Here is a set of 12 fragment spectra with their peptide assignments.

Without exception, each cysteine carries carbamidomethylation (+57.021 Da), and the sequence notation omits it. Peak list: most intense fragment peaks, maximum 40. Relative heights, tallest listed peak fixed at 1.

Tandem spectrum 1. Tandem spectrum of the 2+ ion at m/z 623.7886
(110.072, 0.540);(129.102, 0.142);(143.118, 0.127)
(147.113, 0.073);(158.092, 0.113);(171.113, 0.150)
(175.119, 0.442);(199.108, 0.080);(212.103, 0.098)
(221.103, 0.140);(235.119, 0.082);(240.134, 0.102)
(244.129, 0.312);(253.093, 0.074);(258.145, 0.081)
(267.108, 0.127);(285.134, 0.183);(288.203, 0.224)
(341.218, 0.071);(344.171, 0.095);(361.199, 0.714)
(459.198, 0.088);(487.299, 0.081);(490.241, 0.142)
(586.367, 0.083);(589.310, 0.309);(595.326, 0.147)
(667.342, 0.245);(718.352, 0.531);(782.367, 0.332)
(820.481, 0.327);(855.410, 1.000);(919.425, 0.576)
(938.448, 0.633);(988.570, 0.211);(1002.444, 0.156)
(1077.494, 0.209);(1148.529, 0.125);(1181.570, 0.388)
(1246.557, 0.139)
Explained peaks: y1 +R = 175.119, y2 +W = 361.199, y3 +E = 490.241, y4 +V = 589.310, y5 +E = 718.352, y6 +H = 855.410, y7 +M[+15.9949] = 1002.444, b3 +SGV = 244.129, y1-NH3 = 158.092, y2-NH3 = 344.171, y7-CH4SO = 938.448, internal-HE = 267.108, imm(H) = 110.072
ID: SGVM[+15.9949]HEVEWR with an M+1 precursor (confidence 0.99)
Bonds covered: 7 of 9
Measured neutral mass: 1245.563 Da (M+1 peak)

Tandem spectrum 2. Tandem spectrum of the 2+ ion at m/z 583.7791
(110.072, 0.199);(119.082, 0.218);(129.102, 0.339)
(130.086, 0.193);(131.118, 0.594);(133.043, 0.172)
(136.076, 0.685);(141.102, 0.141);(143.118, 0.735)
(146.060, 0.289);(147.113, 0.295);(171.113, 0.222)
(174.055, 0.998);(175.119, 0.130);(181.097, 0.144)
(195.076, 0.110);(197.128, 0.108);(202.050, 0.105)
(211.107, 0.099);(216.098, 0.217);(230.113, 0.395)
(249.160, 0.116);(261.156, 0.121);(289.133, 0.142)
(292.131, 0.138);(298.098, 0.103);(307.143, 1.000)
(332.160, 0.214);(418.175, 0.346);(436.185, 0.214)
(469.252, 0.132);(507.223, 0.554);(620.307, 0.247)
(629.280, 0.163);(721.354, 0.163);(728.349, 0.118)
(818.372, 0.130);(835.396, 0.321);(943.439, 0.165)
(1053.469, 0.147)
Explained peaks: y1 +K = 147.113, y2 +C = 307.143, y3 +E = 436.185, y4 +A = 507.223, y5 +L = 620.307, y6 +T = 721.354, y7 +N = 835.396, y8 +W[+31.9898] = 1053.469, b2 +LW[+31.9898] = 332.160, y1-H2O = 129.102, y1-NH3 = 130.086, y2-H2O = 289.133, y3-H2O = 418.175, y7-NH3 = 818.372, imm(C(cam)) = 133.043
ID: LW[+31.9898]NTLAECK (confidence 0.90)
Bonds covered: 8 of 8
Measured neutral mass: 1165.544 Da

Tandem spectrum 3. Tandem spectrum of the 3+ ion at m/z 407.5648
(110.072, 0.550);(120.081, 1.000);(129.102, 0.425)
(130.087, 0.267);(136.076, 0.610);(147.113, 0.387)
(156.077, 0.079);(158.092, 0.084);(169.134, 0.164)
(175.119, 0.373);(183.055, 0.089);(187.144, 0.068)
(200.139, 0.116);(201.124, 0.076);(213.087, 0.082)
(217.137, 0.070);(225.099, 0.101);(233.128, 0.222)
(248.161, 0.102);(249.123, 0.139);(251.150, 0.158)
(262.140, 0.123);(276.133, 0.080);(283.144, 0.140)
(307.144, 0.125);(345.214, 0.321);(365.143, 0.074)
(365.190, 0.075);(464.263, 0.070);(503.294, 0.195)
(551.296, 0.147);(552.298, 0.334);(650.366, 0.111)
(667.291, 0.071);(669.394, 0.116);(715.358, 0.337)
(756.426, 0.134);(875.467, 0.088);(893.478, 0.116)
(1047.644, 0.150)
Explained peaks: y1 +K = 147.113, y2 +T = 248.161, y3 +P = 345.214, y6 +PNL = 669.394, y7 +S = 756.426, y8 +H = 893.478, b4 = 464.263, b5 +S = 551.296, b8 +PNL = 875.467, y1-H2O = 129.102, y1-NH3 = 130.087, y10-NH3++ = 552.298, imm(H) = 110.072
ID: VNLHSPNLPTK with an M+1 precursor (confidence 0.99)
Bonds covered: 6 of 10
Measured neutral mass: 1219.673 Da (M+1 peak)

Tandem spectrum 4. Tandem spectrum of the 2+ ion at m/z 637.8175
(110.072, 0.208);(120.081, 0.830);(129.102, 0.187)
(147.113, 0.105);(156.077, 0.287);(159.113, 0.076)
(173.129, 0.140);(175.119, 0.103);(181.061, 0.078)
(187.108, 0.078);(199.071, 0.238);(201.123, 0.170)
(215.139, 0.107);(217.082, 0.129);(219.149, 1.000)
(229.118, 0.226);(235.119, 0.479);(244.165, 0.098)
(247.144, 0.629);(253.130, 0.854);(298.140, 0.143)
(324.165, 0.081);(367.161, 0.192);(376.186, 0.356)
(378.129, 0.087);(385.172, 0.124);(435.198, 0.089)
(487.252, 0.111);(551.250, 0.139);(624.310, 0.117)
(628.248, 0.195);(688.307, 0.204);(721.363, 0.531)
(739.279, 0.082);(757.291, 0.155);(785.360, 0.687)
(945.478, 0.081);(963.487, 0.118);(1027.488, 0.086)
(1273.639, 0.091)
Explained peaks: y1 +K = 147.113, y5 = 551.250, y6 +H = 688.307, y7 +P = 785.360, y9 +EL = 1027.488, b2 +FV = 247.144, b3 +E = 376.186, y1-H2O = 129.102, y2-NH3 = 187.108, y5-CH4SO = 487.252, y6-CH4SO = 624.310, y7-CH4SO = 721.363, y9-CH4SO = 963.487, a2 = 219.149, internal-VE-CO = 201.123, internal-VE = 229.118, internal-PH = 235.119, internal-PHAE = 435.198, imm(H) = 110.072, imm(F) = 120.081
ID: FVELPHAEM[+15.9949]GK with an M+1 precursor (confidence 0.99)
Bonds covered: 6 of 10
Measured neutral mass: 1273.620 Da (M+1 peak)

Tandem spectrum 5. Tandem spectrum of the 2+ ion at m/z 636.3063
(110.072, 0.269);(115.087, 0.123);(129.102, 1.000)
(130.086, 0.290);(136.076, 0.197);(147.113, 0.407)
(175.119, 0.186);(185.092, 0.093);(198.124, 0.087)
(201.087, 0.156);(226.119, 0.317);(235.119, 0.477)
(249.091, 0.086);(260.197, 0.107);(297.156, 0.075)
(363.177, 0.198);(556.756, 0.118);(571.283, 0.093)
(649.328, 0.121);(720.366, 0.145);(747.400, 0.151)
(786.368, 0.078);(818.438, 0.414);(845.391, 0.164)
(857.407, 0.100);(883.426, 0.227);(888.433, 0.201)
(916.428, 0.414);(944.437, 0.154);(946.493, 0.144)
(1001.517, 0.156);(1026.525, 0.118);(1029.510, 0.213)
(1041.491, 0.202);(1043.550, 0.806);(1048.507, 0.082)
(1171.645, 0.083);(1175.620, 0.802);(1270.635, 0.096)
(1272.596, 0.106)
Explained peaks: y1 +R = 175.119, y6 = 786.368, y7 +A = 857.407, y8 +S = 944.437, y9 +P = 1041.491, imm(H) = 110.072
ID: LDPSACQHVSR with an M+2 precursor (confidence 0.90)
Bonds covered: 5 of 10
Measured neutral mass: 1270.598 Da (M+2 peak)

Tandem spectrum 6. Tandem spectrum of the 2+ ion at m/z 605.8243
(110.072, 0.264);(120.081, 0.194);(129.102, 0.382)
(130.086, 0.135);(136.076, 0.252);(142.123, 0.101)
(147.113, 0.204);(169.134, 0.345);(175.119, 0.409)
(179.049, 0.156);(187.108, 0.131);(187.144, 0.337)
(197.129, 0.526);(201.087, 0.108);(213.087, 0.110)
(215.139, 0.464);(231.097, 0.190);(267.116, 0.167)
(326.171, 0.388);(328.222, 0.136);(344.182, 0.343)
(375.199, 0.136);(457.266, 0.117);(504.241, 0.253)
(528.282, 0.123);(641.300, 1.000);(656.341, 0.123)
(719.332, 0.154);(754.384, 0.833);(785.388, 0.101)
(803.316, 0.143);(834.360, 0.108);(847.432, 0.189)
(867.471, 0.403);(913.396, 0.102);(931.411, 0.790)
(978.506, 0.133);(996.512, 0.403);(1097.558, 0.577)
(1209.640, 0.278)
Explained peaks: y1 +R = 175.119, y3 +AE = 375.199, y4 +E = 504.241, y5 +H = 641.300, y6 +L = 754.384, y7 +I = 867.471, y8 +E = 996.512, y9 +T = 1097.558, b2 +IT = 215.139, b3 +E = 344.182, b4 +I = 457.266, y8-H2O = 978.506, b2-H2O = 197.129, b3-H2O = 326.171, a2 = 187.144, internal-EA = 201.087, internal-TE-H2O = 213.087, internal-TE = 231.097, imm(H) = 110.072
ID: ITEILHEAER (confidence 0.99)
Bonds covered: 8 of 9
Measured neutral mass: 1209.634 Da

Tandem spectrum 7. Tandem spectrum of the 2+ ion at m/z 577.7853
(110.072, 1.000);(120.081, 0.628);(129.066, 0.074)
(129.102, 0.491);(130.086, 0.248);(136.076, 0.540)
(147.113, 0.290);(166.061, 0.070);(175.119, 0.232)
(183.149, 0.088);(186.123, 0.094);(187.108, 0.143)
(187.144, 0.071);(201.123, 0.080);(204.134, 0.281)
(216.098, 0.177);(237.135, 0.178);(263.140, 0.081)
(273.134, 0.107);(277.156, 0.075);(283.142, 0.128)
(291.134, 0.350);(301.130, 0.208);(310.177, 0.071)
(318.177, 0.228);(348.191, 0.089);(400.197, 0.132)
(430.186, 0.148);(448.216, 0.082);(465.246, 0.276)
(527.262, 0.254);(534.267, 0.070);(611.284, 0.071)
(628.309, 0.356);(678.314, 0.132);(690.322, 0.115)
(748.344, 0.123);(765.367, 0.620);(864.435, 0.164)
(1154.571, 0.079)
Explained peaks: y1 +K = 147.113, y2 +G = 204.134, y3 +N = 318.177, y4 +F = 465.246, y5 +Y = 628.309, y6 +H = 765.367, y7 +V = 864.435, b2 +[+27.9949]-YV = 291.134, b4 +VH = 527.262, b5 +Y = 690.322, y1-H2O = 129.102, y1-NH3 = 130.086, y2-H2O = 186.123, y2-NH3 = 187.108, y4-NH3 = 448.216, y5-NH3 = 611.284, y6-NH3 = 748.344, a2 = 263.140, internal-VH = 237.135, internal-HY-CO = 273.134, internal-HY = 301.130, internal-VHY = 400.197, imm(H) = 110.072, imm(F) = 120.081, imm(Y) = 136.076
ID: [+27.9949]-YVVHYFNGK (confidence 0.90)
Bonds covered: 7 of 8
Measured neutral mass: 1153.556 Da

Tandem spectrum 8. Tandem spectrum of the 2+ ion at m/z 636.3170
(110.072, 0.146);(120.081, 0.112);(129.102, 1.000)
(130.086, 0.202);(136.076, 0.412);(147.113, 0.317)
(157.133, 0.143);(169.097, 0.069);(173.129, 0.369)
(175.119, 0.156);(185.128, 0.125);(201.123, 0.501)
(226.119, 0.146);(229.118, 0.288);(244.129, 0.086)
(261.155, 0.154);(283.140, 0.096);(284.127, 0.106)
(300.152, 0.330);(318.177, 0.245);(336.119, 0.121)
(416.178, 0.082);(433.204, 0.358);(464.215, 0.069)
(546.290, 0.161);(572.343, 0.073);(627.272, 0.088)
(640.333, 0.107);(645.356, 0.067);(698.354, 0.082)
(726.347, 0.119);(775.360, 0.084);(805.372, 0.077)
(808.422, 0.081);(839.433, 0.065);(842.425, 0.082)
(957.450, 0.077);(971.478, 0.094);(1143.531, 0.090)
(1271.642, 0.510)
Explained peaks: y1 +K = 147.113, y2 +N = 261.155, y3 +G = 318.177, y4 +N[+0.9840] = 433.204, y5 +L = 546.290, y6 +V = 645.356, y7 +Y = 808.422, y8 +Y = 971.478, y10 +GD = 1143.531, b4 = 464.215, b5 +Y = 627.272, b6 +V = 726.347, b7 +L = 839.433, y1-H2O = 129.102, y1-NH3 = 130.086, y2-NH3 = 244.129, y4-NH3 = 416.178, b2-NH3 = 169.097, b3-H2O = 283.140, b3-NH3 = 284.127, a6 = 698.354, internal-GDY = 336.119, imm(Y) = 136.076
ID: KGDYYVLN[+0.9840]GNK (confidence 0.98)
Bonds covered: 9 of 10
Measured neutral mass: 1270.619 Da

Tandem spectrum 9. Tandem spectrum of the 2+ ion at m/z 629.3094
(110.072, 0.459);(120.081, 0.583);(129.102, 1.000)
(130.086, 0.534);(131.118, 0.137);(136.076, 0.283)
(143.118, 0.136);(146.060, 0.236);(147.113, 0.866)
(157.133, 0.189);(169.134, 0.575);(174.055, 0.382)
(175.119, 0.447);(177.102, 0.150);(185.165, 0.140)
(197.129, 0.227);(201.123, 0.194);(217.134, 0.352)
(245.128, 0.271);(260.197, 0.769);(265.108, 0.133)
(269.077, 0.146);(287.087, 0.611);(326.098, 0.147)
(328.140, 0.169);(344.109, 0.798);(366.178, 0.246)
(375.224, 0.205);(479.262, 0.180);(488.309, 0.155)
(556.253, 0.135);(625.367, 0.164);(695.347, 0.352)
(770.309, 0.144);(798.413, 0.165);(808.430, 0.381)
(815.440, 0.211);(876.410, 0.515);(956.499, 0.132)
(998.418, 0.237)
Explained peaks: y1 +K = 147.113, y2 +L = 260.197, y3 +D = 375.224, y4 +I = 488.309, y5 +H = 625.367, b6 = 770.309, b8 +ID = 998.418, b9++ +L = 556.253, y1-H2O = 129.102, y1-NH3 = 130.086, internal-HID = 366.178, internal-HIDL = 479.262, imm(H) = 110.072
ID: EEGVW[+31.9898]HIDLK (confidence 0.85) / another sequence or form (confidence 0.15)
Bonds covered: 5 of 9
Measured neutral mass: 1256.604 Da

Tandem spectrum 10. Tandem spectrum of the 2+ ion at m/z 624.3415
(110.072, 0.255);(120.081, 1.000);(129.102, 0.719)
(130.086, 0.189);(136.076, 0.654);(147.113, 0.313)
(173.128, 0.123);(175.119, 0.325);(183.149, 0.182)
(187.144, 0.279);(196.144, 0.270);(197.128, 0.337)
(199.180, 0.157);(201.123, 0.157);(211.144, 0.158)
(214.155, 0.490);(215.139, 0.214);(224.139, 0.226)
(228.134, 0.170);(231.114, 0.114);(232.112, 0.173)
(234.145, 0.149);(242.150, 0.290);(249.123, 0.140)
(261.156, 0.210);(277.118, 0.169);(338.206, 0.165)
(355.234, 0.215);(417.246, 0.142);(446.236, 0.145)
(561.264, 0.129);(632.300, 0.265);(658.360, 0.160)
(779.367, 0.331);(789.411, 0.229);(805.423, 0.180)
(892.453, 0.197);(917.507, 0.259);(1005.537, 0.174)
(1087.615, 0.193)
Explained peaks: y1 +K = 147.113, y2 +N = 261.156, y4 +NA = 446.236, y5 +D = 561.264, y6 +A = 632.300, y7 +F = 779.367, y8 +L = 892.453, y9 +L = 1005.537, b2 +QL = 242.150, b3 +L = 355.234, y1-H2O = 129.102, y1-NH3 = 130.086, b2-H2O = 224.139, b3-NH3 = 338.206, a2 = 214.155, imm(F) = 120.081
ID: QLLLFADNANK with an M+1 precursor (confidence 0.90)
Bonds covered: 8 of 10
Measured neutral mass: 1246.668 Da (M+1 peak)

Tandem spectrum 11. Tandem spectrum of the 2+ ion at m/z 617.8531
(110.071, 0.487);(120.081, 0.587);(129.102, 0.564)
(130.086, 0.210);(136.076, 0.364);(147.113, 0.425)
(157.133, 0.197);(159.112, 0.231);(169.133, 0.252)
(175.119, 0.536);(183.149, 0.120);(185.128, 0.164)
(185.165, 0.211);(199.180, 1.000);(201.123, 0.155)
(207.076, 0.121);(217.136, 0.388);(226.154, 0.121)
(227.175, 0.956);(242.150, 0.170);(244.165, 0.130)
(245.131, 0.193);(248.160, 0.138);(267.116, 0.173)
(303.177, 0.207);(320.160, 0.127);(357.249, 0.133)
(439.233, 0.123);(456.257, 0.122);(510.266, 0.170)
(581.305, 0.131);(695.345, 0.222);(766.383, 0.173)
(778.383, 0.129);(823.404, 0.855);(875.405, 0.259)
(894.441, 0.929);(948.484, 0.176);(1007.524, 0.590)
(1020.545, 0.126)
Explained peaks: y1 +R = 175.119, y3 +YT = 439.233, y4 +A = 510.266, y5 +A = 581.305, y6 +N = 695.345, y7 +A = 766.383, y8 +G = 823.404, y9 +A = 894.441, y10 +L = 1007.524, b2 +LL = 227.175, a2 = 199.180, internal-LA-CO = 157.133, internal-LA = 185.128, internal-LAG = 242.150, imm(Y) = 136.076
ID: LLLAGANAAYTR with an M+1 precursor (confidence 0.99)
Bonds covered: 9 of 11
Measured neutral mass: 1233.692 Da (M+1 peak)

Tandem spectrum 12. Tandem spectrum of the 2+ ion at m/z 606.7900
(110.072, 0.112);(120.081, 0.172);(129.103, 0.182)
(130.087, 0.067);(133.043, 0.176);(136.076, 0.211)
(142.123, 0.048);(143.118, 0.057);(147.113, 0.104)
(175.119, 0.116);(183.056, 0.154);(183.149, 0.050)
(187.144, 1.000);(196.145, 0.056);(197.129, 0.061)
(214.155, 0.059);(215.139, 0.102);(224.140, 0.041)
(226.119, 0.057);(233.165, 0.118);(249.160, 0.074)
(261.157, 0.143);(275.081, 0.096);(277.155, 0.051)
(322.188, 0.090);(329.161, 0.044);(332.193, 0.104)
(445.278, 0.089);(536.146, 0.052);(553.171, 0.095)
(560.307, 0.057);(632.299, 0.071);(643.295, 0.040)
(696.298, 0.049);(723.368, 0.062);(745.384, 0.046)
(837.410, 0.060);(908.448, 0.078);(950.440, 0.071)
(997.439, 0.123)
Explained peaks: y1 +K = 147.113, y2 +N = 261.157, y3 +A = 332.193, y4 +L = 445.278, y5 +D = 560.307, y6 +Y = 723.368, y7 +N = 837.410, y8 +C = 997.439, b2 +TI = 215.139, y1-H2O = 129.103, y1-NH3 = 130.087, b2-H2O = 197.129, a2 = 187.144, internal-CN = 275.081, internal-CNYD = 553.171, imm(C(cam)) = 133.043, imm(Y) = 136.076
ID: TICNYDLANK with an M+1 precursor (confidence 0.99)
Bonds covered: 8 of 9
Measured neutral mass: 1211.565 Da (M+1 peak)

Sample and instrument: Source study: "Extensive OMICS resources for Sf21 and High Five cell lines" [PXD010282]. The study's record names Spodoptera frugiperda and Trichoplusia ni. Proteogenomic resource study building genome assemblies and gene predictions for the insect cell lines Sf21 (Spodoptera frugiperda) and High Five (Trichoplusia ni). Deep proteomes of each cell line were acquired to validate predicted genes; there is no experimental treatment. Digestion: trypsin. The peak lists were processed by MaxQuant, which moves fragments of known charge to their 1+ m/z.